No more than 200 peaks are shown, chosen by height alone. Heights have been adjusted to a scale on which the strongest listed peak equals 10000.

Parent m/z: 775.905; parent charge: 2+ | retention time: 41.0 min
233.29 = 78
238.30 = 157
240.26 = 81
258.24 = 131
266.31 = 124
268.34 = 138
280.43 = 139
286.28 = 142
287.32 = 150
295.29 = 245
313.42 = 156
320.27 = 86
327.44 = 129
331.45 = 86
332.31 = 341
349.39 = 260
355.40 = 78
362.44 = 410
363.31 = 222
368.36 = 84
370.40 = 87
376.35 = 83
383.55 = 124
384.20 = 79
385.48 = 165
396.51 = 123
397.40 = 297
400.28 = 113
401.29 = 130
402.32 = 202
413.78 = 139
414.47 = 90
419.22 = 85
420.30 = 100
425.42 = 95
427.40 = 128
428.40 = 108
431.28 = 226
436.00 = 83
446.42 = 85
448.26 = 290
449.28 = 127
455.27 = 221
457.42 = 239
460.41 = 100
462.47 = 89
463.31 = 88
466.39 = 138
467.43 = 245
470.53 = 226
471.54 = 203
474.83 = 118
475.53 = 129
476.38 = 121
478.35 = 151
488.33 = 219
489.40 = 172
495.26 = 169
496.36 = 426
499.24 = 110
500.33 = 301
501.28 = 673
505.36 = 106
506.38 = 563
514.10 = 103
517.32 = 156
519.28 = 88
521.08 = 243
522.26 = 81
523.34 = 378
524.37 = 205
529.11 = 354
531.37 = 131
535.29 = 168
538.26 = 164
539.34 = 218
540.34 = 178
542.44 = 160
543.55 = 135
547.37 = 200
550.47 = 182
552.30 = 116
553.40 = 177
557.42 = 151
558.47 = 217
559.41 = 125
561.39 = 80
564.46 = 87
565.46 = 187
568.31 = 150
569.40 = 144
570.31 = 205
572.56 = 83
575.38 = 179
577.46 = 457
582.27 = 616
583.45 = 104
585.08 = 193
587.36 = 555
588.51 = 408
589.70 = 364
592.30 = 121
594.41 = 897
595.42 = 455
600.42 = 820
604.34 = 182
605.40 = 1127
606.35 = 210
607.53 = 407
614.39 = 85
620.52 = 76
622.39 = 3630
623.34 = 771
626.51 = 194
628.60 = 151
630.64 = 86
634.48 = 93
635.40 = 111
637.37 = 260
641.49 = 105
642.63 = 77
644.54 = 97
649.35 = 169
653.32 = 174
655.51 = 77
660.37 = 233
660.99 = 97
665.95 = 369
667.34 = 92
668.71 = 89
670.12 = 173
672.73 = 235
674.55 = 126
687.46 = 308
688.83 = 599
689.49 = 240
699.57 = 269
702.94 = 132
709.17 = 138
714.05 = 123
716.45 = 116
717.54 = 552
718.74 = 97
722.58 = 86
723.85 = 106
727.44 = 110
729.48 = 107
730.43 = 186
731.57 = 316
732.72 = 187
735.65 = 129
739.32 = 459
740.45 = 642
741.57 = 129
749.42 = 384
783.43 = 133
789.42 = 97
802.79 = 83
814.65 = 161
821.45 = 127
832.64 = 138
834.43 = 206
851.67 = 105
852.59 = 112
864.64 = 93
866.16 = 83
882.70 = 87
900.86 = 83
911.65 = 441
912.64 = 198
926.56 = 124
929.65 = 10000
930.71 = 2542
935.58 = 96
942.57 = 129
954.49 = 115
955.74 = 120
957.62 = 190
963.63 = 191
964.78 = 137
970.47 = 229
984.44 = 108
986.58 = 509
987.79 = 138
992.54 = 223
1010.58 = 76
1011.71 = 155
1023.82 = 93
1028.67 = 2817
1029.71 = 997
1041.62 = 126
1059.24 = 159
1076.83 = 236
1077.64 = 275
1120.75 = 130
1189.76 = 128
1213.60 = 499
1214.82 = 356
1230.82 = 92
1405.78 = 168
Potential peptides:
- SSYK(+57.02)VPDEILSQK (90%)
Elemental formula: C68H111N17O24
Calculated mass: 1549.7988 Da
Bonds covered: 6 of 12
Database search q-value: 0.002
From protein: Period circadian protein (per, P07663)
Protein positions: 375-387
Organism: Drosophila melanogaster
Precursor neutral mass: 1549.795 Da
Order not shown by the fragments: S1-Y3, P6-D7, S11-K13
Marked peaks: 362.44 y3 +SQK, 588.51 y5 +IL, 717.54 y6 +E, 929.65 y8 +PD, 1028.67 y9 +V, 607.53 y10++ +K(+57.02), 523.34 b4, 622.39 b5 +V, 834.43 b7 +PD, 457.42 y4-H2O, 699.57 y6-H2O, 911.65 y8-H2O, 506.38 b4-NH3, 605.40 b5-NH3, 594.41 a5, 606.35 b5-NH3 M+1, 623.34 b5 M+1, 912.64 y8-H2O M+1, 930.71 y8 M+1, 1029.71 y9 M+1

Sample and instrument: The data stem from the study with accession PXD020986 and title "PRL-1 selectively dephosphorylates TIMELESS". The sample was prepared from Drosophila melanogaster. Sample conditions: strain: S2; material: cells, immunoprecipitated gel band. Protein digestion was performed with trypsin. Mass spectrometer: LTQ Orbitrap Elite. Fragmentation method: CID. MS2 resolution: low (0.5 m/z tolerance).